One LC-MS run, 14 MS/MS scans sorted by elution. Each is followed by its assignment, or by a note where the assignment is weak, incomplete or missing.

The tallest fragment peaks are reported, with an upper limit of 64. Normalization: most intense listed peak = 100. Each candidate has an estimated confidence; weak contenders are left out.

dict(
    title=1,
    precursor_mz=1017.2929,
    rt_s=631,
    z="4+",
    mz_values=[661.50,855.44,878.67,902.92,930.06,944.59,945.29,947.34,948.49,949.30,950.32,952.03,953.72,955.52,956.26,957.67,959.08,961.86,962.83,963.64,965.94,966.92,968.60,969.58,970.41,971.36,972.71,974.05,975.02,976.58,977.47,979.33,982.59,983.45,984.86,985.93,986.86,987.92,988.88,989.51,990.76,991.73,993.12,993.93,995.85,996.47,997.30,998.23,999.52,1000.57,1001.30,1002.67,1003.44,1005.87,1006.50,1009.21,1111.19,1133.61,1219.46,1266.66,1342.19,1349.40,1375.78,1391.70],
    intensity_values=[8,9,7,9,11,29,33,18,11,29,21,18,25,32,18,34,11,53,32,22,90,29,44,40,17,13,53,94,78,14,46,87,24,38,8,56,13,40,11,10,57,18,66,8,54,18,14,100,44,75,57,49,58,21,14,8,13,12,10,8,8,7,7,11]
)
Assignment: unassigned

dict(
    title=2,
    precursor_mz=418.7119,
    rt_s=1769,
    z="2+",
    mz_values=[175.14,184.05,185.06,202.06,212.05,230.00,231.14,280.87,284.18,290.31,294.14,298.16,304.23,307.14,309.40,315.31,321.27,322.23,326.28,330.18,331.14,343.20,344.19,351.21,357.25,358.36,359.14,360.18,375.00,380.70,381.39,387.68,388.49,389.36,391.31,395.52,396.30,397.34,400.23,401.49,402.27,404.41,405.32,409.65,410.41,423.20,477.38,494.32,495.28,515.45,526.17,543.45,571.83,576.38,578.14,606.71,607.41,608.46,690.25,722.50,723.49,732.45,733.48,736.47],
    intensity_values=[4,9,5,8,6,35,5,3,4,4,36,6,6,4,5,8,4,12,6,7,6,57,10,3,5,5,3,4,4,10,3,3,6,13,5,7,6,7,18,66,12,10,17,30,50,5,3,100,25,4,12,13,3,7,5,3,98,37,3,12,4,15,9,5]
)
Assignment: NDIAEFK (95%)
Assignments: 494.32 (y4), 607.41 (y5), 343.20 (b3), 608.46 (y5 13C), 294.14 (y2), 230.00 (b2), 409.65 (precursor-18^2), 495.28 (y4 13C), 405.32 (y3-18), 543.45 (b5), 526.17 (b5-17), 722.50 (y6), 315.31 (a3), 202.06 (a2), 326.28 (b3-17), 212.05 (b2-18), 423.20 (y3), 723.49 (y6 13C), 690.25 (b6), 477.38 (y4-17)

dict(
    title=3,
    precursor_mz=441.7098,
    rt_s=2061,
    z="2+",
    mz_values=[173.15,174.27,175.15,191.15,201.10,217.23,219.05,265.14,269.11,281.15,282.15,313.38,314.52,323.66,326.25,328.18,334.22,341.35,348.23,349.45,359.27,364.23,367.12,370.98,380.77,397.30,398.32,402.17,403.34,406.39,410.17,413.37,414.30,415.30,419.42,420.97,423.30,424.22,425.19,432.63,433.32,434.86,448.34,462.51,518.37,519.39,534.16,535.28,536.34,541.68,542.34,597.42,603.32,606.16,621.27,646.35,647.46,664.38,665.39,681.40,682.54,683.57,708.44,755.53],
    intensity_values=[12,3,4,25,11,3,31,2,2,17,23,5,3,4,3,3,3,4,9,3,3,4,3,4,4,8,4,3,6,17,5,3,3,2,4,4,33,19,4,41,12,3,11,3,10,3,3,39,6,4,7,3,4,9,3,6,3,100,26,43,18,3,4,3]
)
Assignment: AEFSWSR (80%)
Assignments: 432.63 (precursor-18^2), 535.28 (y4), 406.39 (y6^2), 173.15 (a2), 448.34 (y3), 201.10 (b2), 518.37 (y4-17), 348.23 (b3), 397.30 (y6-18^2), 536.34 (y4 13C), 603.32 (b5-18), 175.15 (y1), 708.44 (b6), 519.39 (y4-17 13C), 621.27 (b5)

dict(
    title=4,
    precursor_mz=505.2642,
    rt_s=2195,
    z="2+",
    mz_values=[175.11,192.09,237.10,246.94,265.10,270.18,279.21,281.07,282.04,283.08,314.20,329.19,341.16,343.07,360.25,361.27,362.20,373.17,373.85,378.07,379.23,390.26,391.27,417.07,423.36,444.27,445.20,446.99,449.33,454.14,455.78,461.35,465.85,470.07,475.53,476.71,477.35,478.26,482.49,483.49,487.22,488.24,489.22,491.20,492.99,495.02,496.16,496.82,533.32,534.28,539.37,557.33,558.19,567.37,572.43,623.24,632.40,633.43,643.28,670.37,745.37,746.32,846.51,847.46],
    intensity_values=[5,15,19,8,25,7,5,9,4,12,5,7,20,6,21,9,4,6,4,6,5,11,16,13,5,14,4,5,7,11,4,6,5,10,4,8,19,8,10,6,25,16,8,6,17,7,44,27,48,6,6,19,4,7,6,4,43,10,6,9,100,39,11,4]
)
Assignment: YTLVGEAEK (85%)
Assignments: 745.37 (y7), 533.32 (y5), 496.16 (precursor-18^2), 632.40 (y6), 746.32 (y7 13C), 265.10 (b2), 360.25 (b3-18), 477.35 (b4), 237.10 (a2), 846.51 (y8), 633.43 (y6 13C), 478.26 (b4 13C), 329.19 (y3-18), 449.33 (a4), 847.46 (y8 13C)

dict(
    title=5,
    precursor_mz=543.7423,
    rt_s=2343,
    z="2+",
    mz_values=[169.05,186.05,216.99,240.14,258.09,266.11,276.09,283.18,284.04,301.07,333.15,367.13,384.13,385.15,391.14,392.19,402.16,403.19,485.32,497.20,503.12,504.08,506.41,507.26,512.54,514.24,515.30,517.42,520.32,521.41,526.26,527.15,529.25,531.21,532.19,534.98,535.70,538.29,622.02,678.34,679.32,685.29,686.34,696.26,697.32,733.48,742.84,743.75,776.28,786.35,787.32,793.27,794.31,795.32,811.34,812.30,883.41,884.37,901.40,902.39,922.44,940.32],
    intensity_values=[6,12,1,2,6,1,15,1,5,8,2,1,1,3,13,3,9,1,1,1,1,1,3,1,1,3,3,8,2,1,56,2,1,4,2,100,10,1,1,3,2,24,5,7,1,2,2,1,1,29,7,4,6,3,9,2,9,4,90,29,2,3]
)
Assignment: GQDTFFDEK (99%)
Assignments: 534.98 (precursor-18^2), 901.40 (y7), 902.39 (y7 13C), 786.35 (y6), 685.29 (y5), 276.09 (y2), 391.14 (y3), 186.05 (b2), 535.70 (precursor-17^2), 811.34 (b7), 883.41 (y7-18), 402.16 (b4), 301.07 (b3), 787.32 (y6 13C), 696.26 (b6), 794.31 (b7-17), 258.09 (y2-18), 169.05 (b2-17), 284.04 (b3-17), 686.34 (y5 13C), 531.21 (b5-18), 793.27 (b7-18), 940.32 (b8), 678.34 (b6-18), 385.15 (b4-17), 795.32 (b7-17 13C), 392.19 (y3 13C), 520.32 (y4-18), 812.30 (b7 13C), 403.19 (b4 13C), 697.32 (b6 13C)

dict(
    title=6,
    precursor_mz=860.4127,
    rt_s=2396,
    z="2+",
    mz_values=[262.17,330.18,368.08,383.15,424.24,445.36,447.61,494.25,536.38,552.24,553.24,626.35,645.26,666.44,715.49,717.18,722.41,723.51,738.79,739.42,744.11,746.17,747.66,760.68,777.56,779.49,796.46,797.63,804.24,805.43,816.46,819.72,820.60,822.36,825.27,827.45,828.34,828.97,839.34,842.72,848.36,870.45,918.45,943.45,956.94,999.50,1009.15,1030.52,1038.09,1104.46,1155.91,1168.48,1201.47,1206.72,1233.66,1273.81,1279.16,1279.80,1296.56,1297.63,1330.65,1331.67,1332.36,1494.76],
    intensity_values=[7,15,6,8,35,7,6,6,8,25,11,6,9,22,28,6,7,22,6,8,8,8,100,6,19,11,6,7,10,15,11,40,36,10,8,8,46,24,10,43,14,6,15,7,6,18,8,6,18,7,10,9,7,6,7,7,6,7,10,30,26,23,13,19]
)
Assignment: ILYGM[Oxidation]QEM[Oxidation]GLQYNK (30%)
Assignments: 747.66 (y12^2), 424.24 (y3), 1330.65 (y11), 552.24 (y4), 1331.67 (y11 13C), 553.24 (y4 13C), 804.24 (y13^2), 1296.56 (b11), 1168.48 (b10)

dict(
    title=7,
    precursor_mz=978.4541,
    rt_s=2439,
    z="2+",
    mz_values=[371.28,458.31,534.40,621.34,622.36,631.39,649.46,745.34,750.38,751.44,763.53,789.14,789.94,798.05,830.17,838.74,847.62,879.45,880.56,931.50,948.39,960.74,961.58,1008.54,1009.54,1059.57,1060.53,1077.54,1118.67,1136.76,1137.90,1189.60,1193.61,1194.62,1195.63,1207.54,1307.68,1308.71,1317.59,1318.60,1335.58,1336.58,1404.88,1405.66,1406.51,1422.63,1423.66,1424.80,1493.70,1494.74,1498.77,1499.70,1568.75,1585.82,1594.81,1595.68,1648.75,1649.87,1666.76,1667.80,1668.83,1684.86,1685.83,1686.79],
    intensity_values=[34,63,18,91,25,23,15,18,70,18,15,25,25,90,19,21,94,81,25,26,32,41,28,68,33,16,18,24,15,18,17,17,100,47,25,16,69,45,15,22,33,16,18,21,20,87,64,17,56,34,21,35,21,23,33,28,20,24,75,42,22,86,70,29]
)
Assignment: VYVTADNGQEEEYSVPR (99%)
Assignments: 1193.61 (y10), 847.62 (y15^2), 621.34 (y5), 798.05 (y14^2), 1422.63 (y12), 1684.86 (b15), 879.45 (y7), 1666.76 (b15-18), 750.38 (y6), 1685.83 (b15 13C), 1307.68 (y11), 1008.54 (y8), 1423.66 (y12 13C), 458.31 (y4), 1493.70 (y13), 1194.62 (y10 13C), 1308.71 (y11 13C), 1667.80 (b15-18 13C), 371.28 (y3), 1494.74 (y13 13C), 1009.54 (y8 13C), 1594.81 (y14), 1335.58 (b12), 948.39 (b9), 1595.68 (y14 13C), 931.50 (b9-17), 622.36 (y5 13C), 880.56 (y7 13C), 1077.54 (b10), 1585.82 (b14), 631.39 (b6-18), 1318.60 (b12-17), 1568.75 (b14-17), 1498.77 (b13), 1405.66 (y12-17), 1406.51 (y12-17 13C), 534.40 (b5), 745.34 (b7-18), 1060.53 (b10-17), 751.44 (y6 13C), 1189.60 (b11-17), 1059.57 (b10-18), 1336.58 (b12 13C), 763.53 (b7), 649.46 (b6), 1317.59 (b12-18)

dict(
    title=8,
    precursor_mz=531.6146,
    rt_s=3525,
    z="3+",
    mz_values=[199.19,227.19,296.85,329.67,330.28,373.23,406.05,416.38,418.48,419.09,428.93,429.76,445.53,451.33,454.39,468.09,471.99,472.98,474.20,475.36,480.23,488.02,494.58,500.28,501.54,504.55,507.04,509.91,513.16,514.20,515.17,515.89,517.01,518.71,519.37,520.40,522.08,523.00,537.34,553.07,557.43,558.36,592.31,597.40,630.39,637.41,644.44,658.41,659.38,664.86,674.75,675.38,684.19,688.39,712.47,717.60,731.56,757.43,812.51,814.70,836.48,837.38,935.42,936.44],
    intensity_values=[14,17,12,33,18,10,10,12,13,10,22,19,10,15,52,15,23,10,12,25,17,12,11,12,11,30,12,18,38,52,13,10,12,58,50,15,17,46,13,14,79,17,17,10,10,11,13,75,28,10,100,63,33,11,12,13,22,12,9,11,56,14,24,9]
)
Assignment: ILFEM[Oxidation]EGVTPELAK (90%)
Assignments: 557.43 (y5), 658.41 (y6), 518.71 (b9^2), 836.48 (b7), 329.67 (y6^2), 684.19 (y12^2), 659.38 (y6 13C), 935.42 (b8), 227.19 (b2), 558.36 (y5 13C), 199.19 (a2), 837.38 (b7 13C), 757.43 (y7), 688.39 (b12^2), 936.44 (b8 13C)

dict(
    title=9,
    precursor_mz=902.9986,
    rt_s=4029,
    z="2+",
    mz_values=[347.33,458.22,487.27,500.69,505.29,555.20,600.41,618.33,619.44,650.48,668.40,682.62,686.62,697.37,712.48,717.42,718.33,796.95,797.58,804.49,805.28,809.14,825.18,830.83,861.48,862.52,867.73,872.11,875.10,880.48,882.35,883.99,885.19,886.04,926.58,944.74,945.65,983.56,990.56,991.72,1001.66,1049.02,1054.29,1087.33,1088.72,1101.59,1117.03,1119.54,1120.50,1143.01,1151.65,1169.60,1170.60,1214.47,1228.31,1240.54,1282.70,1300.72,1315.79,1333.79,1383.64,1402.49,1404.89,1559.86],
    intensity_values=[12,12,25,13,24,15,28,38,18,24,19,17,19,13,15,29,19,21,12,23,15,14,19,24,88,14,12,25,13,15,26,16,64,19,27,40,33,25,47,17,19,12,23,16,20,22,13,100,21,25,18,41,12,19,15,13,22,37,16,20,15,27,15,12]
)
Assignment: AVTLSTLEEGSVLTGTVK (99%)
Assignments: 1119.54 (y11), 861.48 (y9), 990.56 (y10), 1169.60 (b12-18), 618.33 (y6), 1300.72 (b13), 717.42 (y7), 600.41 (y6-18), 487.27 (y5-18), 983.56 (b10-18), 505.29 (y5), 804.49 (y8), 1282.70 (b13-18), 1101.59 (y11-18), 1120.50 (y11 13C), 1333.79 (y13), 668.40 (b7-18), 619.44 (y6 13C), 991.72 (y10 13C), 1383.64 (b14-18), 862.52 (y9 13C), 1170.60 (b12-18 13C), 347.33 (y3), 1559.86 (b16), 867.73 (y17^2)

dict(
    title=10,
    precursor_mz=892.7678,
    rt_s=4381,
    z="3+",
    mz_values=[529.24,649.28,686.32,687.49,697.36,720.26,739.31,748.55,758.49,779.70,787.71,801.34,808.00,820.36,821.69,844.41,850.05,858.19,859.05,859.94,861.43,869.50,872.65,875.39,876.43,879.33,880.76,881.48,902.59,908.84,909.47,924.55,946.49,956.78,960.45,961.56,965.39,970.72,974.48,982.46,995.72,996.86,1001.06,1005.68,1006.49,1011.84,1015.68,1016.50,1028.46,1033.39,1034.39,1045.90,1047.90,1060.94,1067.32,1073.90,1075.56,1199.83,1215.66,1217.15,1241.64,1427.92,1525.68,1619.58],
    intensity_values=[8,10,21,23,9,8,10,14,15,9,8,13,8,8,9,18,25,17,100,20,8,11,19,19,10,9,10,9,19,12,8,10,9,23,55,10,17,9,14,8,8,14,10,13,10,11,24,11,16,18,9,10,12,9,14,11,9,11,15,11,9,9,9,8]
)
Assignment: AEGYEVVLVNSNPASIMTDPEVADR (90%)
Assignments: 859.05 (y16^2), 960.45 (b9), 850.05 (y16-18^2), 686.32 (y6), 1033.39 (y9), 758.49 (y14^2), 801.34 (y7), 649.28 (b6), 961.56 (b9 13C), 1034.39 (y9 13C), 861.43 (b8), 720.26 (a7)

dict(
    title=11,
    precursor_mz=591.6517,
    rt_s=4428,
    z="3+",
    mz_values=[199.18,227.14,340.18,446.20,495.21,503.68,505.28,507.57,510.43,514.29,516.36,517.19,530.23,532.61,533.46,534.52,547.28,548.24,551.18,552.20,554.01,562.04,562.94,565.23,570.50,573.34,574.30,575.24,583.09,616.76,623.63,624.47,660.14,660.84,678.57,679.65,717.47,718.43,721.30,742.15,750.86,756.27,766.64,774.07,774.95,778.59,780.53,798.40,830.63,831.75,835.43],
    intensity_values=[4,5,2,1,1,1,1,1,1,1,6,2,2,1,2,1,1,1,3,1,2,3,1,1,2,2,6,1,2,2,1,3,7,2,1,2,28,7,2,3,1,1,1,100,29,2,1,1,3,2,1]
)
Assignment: LLLDAM[Oxidation]LGDATLFAHR (90%)
Assignments: 774.07 (y14^2), 717.47 (y13^2), 660.14 (y12^2), 516.36 (y14^3), 227.14 (b2), 199.18 (a2), 830.63 (y15^2), 624.47 (y11^2), 530.23 (y4), 554.01 (y15^3)

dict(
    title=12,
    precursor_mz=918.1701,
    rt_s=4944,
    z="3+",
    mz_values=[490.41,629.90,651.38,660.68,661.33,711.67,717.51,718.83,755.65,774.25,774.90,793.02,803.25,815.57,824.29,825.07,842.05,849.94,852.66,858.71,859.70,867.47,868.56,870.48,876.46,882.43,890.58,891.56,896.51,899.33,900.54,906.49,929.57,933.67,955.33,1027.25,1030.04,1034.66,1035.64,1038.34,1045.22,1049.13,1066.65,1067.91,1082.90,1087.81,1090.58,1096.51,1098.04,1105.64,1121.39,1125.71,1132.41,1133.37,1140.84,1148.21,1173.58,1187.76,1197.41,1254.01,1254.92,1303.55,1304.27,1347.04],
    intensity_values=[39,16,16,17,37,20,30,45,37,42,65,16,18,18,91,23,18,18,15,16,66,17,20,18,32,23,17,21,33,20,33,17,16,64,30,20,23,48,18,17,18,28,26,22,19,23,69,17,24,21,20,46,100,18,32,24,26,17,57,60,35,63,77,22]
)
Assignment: no peptide assigned

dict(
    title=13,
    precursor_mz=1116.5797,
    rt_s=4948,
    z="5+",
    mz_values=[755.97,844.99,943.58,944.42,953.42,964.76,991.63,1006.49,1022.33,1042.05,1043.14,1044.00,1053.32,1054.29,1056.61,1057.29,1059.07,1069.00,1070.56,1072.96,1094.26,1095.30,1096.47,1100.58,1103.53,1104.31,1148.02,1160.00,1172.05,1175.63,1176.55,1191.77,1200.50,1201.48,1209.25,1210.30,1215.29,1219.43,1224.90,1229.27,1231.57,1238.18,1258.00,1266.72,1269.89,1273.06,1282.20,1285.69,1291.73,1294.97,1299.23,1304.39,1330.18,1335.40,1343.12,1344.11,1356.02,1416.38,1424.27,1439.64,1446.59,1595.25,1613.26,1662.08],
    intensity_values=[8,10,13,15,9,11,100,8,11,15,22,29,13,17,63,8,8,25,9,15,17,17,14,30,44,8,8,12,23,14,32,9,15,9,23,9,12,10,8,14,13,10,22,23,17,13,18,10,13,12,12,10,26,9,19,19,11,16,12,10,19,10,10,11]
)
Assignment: no peptide assigned

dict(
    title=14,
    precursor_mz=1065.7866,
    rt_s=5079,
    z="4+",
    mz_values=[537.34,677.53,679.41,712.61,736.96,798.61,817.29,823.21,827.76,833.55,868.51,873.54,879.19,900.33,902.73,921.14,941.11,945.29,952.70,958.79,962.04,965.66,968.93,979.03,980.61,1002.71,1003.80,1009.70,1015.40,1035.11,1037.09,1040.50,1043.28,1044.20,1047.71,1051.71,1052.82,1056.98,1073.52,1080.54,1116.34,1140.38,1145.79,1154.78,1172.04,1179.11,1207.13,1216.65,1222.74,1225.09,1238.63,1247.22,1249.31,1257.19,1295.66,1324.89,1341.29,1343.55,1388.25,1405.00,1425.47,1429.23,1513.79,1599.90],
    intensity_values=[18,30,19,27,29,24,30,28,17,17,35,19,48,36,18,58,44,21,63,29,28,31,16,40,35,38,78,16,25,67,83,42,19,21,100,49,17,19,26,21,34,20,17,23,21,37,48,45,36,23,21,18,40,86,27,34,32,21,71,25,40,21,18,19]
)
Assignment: not identified

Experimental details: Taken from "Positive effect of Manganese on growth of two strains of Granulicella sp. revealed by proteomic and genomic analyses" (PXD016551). Sample source (organism): Granulicella sp. Experimental condition: strain: WH15; genome: CP042596; material: cells (cytosolic protein extract); time: day 4 of growth; medium: PSYL5 medium. Protease used: trypsin. Peptides were fragmented with CID and the spectra were recorded on LTQ Orbitrap Velos. Expect fragment mass errors of up to 0.5 m/z.